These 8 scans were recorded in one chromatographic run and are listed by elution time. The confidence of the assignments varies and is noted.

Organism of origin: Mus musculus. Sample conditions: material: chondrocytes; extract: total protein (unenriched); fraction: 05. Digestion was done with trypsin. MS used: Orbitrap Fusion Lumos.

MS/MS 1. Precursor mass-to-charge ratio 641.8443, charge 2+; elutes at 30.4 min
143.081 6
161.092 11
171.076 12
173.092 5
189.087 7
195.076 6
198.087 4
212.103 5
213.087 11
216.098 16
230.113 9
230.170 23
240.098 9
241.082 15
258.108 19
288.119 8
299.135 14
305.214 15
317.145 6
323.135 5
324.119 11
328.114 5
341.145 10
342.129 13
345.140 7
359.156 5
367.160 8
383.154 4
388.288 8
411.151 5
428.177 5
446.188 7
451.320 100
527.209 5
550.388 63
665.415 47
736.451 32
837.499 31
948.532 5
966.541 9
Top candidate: TSQETADVK[TMTpro] (99%)
Cleavages seen: 7 of 8 | Stretches of unproven order: T1-S2
Annotated peaks:
- 161.09: a2
- 171.08: b2-H2O
- 173.09: internal-TA
- 189.09: b2
- 198.09: internal-SQ-H2O
- 216.10: internal-SQ
- 230.11: internal-QE-CO
- 240.10: internal-QE-H2O
- 258.11: internal-QE
- 288.12: internal-TAD
- 299.14: b3-H2O
- 305.21: intact tag
- 317.15: b3
- 341.15: internal-QET-H2O
- 345.14: internal-SQE
- 359.16: internal-QET
- 428.18: b4-H2O
- 446.19: b4
- 451.32: y1
- 550.39: y2
- 665.42: y3
- 736.45: y4
- 837.50: y5
- 948.53: y6-H2O
- 966.54: y6

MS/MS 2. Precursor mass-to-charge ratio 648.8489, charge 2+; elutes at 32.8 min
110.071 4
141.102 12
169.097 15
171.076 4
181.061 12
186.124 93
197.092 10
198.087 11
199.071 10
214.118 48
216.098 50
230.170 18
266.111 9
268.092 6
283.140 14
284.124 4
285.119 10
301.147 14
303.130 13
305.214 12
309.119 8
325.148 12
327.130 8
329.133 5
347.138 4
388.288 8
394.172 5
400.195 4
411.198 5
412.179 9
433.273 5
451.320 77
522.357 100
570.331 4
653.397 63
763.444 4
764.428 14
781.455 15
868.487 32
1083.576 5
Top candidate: NVSQSQMAK[TMTpro] (99%)
Cleavages seen: 7 of 8 | Stretches of unproven order: N1-V2
Annotated peaks:
- 186.12: a2
- 197.09: b2-NH3
- 198.09: internal-SQ-H2O
- 214.12: b2
- 216.10: internal-SQ
- 283.14: b3-H2O
- 284.12: b3-NH3
- 285.12: internal-SQS-H2O
- 301.15: b3
- 303.13: internal-SQS
- 305.21: intact tag
- 347.14: internal-SQM
- 411.20: b4-H2O
- 412.18: b4-NH3
- 451.32: y1
- 522.36: y2
- 653.40: y3
- 763.44: y4-H2O
- 764.43: y4-NH3
- 781.46: y4
- 868.49: y5
- 1083.58: y7

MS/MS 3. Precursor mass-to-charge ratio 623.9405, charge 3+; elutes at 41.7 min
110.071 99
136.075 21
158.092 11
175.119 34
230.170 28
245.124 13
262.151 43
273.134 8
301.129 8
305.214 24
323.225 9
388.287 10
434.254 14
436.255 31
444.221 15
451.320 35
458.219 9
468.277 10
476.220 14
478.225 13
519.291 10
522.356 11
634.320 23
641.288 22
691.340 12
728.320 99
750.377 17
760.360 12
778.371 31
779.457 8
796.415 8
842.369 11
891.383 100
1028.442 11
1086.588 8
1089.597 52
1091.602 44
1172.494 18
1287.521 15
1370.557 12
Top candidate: [TMTpro]-MM[Oxidation]N[Deamidated]GSHYSYSESR (95%)
Cleavages seen: 10 of 12 | Stretches of unproven order: G4-S5, S10-E11
Annotated peaks:
- 110.07: imm H
- 136.08: imm Y
- 158.09: y1-NH3
- 175.12: y1
- 245.12: y2-NH3
- 262.15: y2
- 273.13: internal-HY-CO
- 301.13: internal-HY
- 305.21: intact tag
- 436.26: b1
- 478.23: y4
- 519.29: b2-CH4SO
- 634.32: b3-CH4SO
- 641.29: y5
- 691.34: b4-CH4SO
- 728.32: y6
- 778.37: b5-CH4SO
- 842.37: b5
- 891.38: y7
- 1028.44: y8
- 1172.49: y10
- 1287.52: y11
- 1370.56: y12-CH4SO

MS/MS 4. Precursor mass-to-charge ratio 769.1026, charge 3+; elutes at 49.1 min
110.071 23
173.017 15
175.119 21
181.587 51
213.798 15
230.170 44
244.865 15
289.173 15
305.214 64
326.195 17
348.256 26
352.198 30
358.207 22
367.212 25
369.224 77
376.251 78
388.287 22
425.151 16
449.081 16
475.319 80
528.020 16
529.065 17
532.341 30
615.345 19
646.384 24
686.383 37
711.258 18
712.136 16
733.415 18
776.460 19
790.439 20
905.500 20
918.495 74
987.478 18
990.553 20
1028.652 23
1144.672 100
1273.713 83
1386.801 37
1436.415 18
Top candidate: [TMTpro]-AVGNSGQLEGSGAAK[TMTpro]PPR picked at isotope +1 (99%)
Cleavages seen: 11 of 17 | Stretches of unproven order: G10-K15
Annotated peaks:
- 175.12: y1
- 305.21: intact tag
- 348.26: a1
- 352.20: y3-NH3
- 369.22: y3
- 376.25: b1
- 475.32: b2
- 532.34: b3
- 646.38: b4
- 733.42: b5
- 790.44: b6
- 918.50: b7
- 1144.67: y9
- 1273.71: y10
- 1386.80: y11

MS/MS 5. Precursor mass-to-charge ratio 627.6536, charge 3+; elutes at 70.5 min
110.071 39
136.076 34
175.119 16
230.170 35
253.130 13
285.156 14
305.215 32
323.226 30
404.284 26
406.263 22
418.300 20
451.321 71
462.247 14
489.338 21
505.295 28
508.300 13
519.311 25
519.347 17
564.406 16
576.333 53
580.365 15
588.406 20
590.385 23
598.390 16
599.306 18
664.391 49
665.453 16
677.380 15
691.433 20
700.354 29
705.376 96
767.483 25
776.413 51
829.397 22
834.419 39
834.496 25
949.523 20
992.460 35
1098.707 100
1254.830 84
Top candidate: [TMTpro]-VN[Deamidated]GEAIYETHTWR (99%)
Cleavages seen: 11 of 12 | Stretches of unproven order: T11-W12
Annotated peaks:
- 110.07: imm H
- 136.08: imm Y
- 175.12: y1
- 305.22: intact tag
- 404.28: b1
- 462.25: y3
- 519.31: b2
- 576.33: b3
- 599.31: y4
- 677.38: a4
- 700.35: y5
- 705.38: b4
- 776.41: b5
- 829.40: y6
- 992.46: y7

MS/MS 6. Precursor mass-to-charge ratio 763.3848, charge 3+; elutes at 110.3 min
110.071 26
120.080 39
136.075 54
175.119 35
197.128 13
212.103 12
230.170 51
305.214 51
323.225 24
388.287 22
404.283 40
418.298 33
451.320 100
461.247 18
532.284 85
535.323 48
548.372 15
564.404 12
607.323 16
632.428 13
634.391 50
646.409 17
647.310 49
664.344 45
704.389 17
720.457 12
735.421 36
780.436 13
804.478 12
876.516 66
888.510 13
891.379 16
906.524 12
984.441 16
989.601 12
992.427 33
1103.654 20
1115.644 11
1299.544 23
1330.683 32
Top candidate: [TMTpro]-VMVELLGSYTEDN[Deamidated]ASQAR (99%)
Cleavages seen: 11 of 17 | Stretches of unproven order: E4-L5, G7-Y9, E11-D12, S15-A17
Annotated peaks:
- 136.08: imm Y
- 175.12: y1
- 305.21: intact tag
- 404.28: b1
- 461.25: y4
- 532.28: y5
- 535.32: b2
- 634.39: b3
- 647.31: y6
- 876.52: b5
- 891.38: y8
- 989.60: b6
- 992.43: y9
- 1115.64: b8-H2O
- 1299.54: y12

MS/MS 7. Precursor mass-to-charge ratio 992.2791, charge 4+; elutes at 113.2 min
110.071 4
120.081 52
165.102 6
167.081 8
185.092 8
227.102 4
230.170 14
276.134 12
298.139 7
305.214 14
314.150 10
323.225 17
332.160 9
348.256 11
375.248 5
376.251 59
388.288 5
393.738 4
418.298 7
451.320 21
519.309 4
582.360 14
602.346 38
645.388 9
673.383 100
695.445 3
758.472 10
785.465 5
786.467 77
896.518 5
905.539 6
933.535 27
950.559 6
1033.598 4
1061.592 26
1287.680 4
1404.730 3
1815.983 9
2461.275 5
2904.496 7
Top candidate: [TMTpro]-APEALFQPHLINVEGVGVAELLFNTIQAADIDTR (60%); or another sequence or form (40%)
Annotated peaks:
- 110.07: imm H
- 120.08: imm F
- 227.10: internal-PE
- 276.13: internal-FQ
- 298.14: internal-PEA
- 305.21: intact tag
- 348.26: a1
- 376.25: b1
- 602.35: b3
- 645.39: a4
- 673.38: b4
- 758.47: a5
- 786.47: b5
- 905.54: a6
- 933.54: b6
- 1033.60: a7
- 1061.59: b7

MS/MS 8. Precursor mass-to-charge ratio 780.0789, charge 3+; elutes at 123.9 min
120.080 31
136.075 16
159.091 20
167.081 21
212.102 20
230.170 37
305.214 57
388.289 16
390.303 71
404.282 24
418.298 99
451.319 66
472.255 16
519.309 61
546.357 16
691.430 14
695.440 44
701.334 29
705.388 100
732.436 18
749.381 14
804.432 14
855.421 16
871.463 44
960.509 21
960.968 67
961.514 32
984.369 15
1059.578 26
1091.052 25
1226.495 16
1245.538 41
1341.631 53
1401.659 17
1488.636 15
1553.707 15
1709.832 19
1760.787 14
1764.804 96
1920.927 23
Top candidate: [TMTpro]-IPNPDFFEDLEPFK[TMTpro] + a sodium ion in place of a proton (+21.982 Da) (site open) (40%); or another sequence or form (60%)
Annotated peaks:
- 120.08: imm F
- 305.21: intact tag
- 390.30: a1
- 418.30: b1
- 451.32: y1
- 695.44: y3
- 749.38: y9^2+
- 855.42: y11^2+
- 960.97: y13^2+
- 1401.66: b9
- 1709.83: y11
- 1920.93: y13